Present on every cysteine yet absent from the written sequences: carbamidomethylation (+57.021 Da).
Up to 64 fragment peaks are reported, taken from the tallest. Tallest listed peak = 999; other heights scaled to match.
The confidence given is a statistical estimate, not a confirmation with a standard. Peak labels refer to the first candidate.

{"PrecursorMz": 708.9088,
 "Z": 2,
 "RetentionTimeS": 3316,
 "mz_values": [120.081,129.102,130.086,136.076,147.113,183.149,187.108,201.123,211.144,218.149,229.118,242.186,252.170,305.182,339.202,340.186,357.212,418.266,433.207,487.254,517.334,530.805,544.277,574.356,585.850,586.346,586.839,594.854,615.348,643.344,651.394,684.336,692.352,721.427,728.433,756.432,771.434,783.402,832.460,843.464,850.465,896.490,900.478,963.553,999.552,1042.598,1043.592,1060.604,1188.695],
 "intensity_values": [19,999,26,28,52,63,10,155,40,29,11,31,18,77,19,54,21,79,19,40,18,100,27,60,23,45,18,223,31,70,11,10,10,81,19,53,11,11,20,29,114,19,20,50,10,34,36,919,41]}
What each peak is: [(120.08, "imm. F"), (129.10, "y1-H2O"), (130.09, "y1-NH3"), (147.11, "y1"), (183.15, "internal-PI-CO"), (201.12, "a2"), (211.14, "internal-PI"), (218.15, "y2"), (229.12, "b2"), (242.19, "internal-IK"), (305.18, "y3"), (339.20, "b3-H2O"), (340.19, "b3-NH3"), (357.21, "b3"), (418.27, "y4"), (433.21, "internal-EFGV"), (487.25, "internal-PIEF"), (517.33, "y5"), (530.81, "y10^2+"), (544.28, "internal-PIEFG"), (574.36, "y6"), (585.85, "y11-H2O^2+"), (586.35, "y11-NH3^2+"), (594.85, "y11^2+"), (643.34, "internal-PIEFGV"), (651.39, "y12^2+"), (721.43, "y7"), (832.46, "y8-H2O"), (843.46, "b7"), (850.47, "y8"), (900.48, "b8"), (963.55, "y9"), (999.55, "b9"), (1042.60, "y10-H2O"), (1060.60, "y10"), (1188.70, "y11")]
Proposed peptide: DIKPIEFGVLSAK
Match probability: 0.99
Precursor error: +0.4 ppm
Backbone bonds with an ion: 12 of 12
Protein: Synaptotagmin-17 (SYT17, Q9BSW7)
Position in protein: 123-135
Order not shown by the fragments: none

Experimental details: The sample originates from Homo sapiens. Fragmentation used: HCD.